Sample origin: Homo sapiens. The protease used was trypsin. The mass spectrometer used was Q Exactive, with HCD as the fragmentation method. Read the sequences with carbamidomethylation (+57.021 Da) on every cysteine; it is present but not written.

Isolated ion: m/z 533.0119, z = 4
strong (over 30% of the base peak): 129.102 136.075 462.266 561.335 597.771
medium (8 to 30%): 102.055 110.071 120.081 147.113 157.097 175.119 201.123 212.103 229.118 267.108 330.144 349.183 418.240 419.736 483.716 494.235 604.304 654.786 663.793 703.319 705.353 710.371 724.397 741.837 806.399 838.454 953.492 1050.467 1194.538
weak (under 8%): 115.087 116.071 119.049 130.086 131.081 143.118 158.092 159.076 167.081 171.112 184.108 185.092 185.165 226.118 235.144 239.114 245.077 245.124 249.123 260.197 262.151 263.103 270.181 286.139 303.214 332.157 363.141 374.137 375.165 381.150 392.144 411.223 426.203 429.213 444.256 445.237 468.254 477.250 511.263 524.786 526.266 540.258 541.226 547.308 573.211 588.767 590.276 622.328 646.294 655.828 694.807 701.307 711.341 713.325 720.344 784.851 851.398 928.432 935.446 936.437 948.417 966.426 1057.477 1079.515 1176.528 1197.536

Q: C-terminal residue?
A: R = arginine.

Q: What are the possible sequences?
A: HENLKGGDDLDPNYVLSSR
Certainty: 99%

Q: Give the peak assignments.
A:
102.055: immonium E
110.071: immonium H
136.075: immonium Y
158.092: y1-NH3
175.119: y1
184.108: int. PN-CO
201.123: int. LS
212.103: int. PN
229.118: int. DL
239.114: a2
245.124: y2-NH3
262.151: y2
267.108: b2
332.157: y3-NH3
349.183: y3
363.141: b3-H2O
375.165: int. PNY
381.150: b3
426.203: b8^2
444.256: y4-H2O
445.237: y4-NH3
462.266: y4
468.254: y8^2
483.716: b9^2
494.235: b4
540.258: b10^2
561.335: y5
588.767: b11-H2O^2
597.771: b11^2
622.328: b5
646.294: b12^2
694.807: b13-NH3^2
703.319: b13^2
724.397: y6
784.851: b14^2
851.398: b8
948.417: b9-H2O
966.426: b9
1079.515: b10
1176.528: b11-H2O
1194.538: b11

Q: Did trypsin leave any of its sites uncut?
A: 1 (after K5).

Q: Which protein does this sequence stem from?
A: Creatine kinase M-type (CKM, P06732), residues 112 to 130.